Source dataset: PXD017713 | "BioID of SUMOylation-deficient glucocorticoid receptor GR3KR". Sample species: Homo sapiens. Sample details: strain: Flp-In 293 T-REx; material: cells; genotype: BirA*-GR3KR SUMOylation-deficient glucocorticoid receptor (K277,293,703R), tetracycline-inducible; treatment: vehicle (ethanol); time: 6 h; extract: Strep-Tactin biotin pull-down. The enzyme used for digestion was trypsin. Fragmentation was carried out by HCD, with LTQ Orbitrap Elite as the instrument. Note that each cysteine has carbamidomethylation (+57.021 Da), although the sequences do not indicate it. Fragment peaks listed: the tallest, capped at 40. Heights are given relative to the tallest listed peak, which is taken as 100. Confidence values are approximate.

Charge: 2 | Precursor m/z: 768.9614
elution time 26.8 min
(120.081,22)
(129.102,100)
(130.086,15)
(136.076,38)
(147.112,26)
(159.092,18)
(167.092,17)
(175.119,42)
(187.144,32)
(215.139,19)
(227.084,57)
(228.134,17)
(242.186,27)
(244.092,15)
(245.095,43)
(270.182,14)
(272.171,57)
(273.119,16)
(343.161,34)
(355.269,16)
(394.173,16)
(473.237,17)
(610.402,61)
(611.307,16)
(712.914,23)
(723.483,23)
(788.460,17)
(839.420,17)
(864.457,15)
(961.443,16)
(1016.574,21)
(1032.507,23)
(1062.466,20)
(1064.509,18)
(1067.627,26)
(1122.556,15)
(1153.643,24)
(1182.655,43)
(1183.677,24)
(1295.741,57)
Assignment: LKLDSEQLPLRPK, confident, 99%
Mods: none
Molecular formula: C69H121N19O20
Error: +3.1 ppm
Matched intensity: 35%
Bonds covered: 6 of 12
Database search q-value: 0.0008
Protein's organism: Homo sapiens
What each peak is: y1-H2O = 129.102; y5 = 610.402; y11 = 1295.741; y10 = 1182.655; b2 = 242.186; y1 = 147.112; y9 = 1067.627; y6 = 723.483; b3 = 355.269; y1-NH3 = 130.086